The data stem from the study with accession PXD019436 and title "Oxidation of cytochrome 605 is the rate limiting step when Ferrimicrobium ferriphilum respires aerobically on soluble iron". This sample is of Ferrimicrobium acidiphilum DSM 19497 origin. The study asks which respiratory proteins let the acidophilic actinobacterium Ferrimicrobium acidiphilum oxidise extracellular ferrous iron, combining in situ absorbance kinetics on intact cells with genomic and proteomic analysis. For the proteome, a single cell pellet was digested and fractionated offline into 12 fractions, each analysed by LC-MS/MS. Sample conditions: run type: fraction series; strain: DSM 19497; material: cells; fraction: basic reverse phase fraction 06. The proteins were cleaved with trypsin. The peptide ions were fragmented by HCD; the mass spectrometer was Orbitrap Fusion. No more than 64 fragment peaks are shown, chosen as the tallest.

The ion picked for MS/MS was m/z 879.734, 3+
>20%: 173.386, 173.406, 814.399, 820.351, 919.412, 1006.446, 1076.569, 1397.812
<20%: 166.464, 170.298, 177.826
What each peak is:
ion	m/z
y8+	820.351
y9+	919.412
y10+	1006.446
Assignment: GKNINAMQLDTGC(cam)DISVDDDGSVGR (0.60)